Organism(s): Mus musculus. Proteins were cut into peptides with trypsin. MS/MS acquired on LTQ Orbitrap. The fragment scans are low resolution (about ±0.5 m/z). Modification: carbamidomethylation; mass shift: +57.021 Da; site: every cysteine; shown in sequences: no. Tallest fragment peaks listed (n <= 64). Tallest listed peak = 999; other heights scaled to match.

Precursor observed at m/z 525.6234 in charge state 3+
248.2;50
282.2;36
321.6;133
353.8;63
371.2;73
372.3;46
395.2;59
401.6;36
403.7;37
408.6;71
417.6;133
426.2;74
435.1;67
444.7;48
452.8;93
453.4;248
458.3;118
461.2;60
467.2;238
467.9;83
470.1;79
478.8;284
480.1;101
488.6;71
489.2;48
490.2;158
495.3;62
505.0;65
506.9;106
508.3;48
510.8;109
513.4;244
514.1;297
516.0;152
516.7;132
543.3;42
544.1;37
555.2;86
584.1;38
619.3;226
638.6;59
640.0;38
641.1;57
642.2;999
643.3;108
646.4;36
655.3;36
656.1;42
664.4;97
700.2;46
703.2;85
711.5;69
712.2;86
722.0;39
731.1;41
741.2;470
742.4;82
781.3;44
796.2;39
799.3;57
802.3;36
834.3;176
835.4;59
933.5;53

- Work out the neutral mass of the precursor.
  The calculation (m/z − 1.00728) × 3 returns 1573.848 Da.

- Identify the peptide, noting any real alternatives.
  LK[+6.0201]ELESQVSCLEK[+6.0201]
Probability correct: 0.99

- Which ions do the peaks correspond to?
  248.2 = b(2), 282.2 = y(2), 321.6 = y(5)++, 371.2 = y(6)++, 395.2 = y(3), 417.6 = b(7)++, 435.1 = y(7)++, 458.3 = b(8)-H2O++, 467.2 = b(8)++, 478.8 = y(8)++, 490.2 = b(4), 510.8 = b(9)++, 543.3 = y(9)++, 555.2 = y(4), 619.3 = b(5), 642.2 = y(5), 643.3 = y(5) M+1, 664.4 = y(11)++, 703.2 = b(12)-NH3++ or b(12)-H2O++, 712.2 = b(12)++, 741.2 = y(6), 742.4 = y(6) M+1, 834.3 = b(7), 835.4 = b(7) M+1, 933.5 = b(8)

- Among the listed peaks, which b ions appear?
  b2, b4, b5, b7, b8, b9 and b12.